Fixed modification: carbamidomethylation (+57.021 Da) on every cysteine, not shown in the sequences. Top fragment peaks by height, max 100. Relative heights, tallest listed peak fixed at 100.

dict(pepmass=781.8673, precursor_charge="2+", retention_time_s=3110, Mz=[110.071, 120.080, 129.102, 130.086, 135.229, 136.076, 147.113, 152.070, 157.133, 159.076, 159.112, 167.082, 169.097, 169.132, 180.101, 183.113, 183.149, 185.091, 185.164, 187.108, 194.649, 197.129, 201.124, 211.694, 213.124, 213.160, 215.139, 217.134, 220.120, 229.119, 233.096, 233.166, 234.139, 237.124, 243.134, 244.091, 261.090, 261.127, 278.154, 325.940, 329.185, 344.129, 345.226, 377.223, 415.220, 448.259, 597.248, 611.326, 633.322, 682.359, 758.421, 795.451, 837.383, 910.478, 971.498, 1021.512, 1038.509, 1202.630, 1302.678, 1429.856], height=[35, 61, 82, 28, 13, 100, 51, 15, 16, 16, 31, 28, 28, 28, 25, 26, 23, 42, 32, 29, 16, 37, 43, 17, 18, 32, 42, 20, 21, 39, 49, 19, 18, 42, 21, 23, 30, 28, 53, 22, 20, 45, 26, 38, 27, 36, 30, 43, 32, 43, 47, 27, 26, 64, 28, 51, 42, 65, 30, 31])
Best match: EMTYQDIAYAVMK (high, 99%)
Modified residues: none
Formula: C69H107N15O22S2
Calculated mass: 1561.7157 Da
Backbone bonds with an ion: 9 of 12
Protein: Threonine synthase (thrC, B0MBY8)
Protein positions: 49-61
Neutral mass: 1561.720 Da
Annotation:
129.102: y1-H2O
130.086: y1-NH3
136.076: Y immonium
147.113: y1
233.096: a2
261.090: b2
261.127: y2-NH3
278.154: y2
344.129: b3-H2O
377.223: y3
448.259: y4
611.326: y5
682.359: y6
795.451: y7
910.478: y8
1021.512: y9-NH3

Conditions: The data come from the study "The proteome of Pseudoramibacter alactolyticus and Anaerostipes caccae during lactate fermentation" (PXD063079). Species listed for the study: Anaerostipes caccae and Pseudoramibacter alactolyticus. Conditions of this sample: material: cells; time: mid-exponential phase. Peptides were generated by digestion with trypsin. Data were collected with HCD fragmentation on Q Exactive.